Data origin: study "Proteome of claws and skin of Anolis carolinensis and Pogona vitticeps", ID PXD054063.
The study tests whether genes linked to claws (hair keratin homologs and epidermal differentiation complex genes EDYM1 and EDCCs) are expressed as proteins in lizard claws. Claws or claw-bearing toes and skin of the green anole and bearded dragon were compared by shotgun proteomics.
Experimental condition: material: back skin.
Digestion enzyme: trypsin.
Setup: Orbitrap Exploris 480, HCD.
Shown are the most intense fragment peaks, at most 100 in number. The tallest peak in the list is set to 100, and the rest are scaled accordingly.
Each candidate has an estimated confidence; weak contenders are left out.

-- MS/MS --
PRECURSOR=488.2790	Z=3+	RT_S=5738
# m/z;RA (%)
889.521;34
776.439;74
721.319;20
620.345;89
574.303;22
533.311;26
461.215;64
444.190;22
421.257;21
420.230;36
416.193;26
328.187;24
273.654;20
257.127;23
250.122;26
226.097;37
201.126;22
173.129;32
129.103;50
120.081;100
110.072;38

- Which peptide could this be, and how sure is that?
    FGANAILGVSLAVCK: 0.99

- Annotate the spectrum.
  250.122 [y2]; 420.230 [y4]; 533.311 [y5]; 620.345 [y6]; 776.439 [y8]; 889.521 [y9]; 461.215 [b5]; 574.303 [b6]; 129.103 [y1-H2O]; 444.190 [b5-NH3]; 257.127 [int. ANA]; 120.081 [F immonium]

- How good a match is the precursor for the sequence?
  By calculation the m/z is 488.2744, which means an error of +9.4 ppm.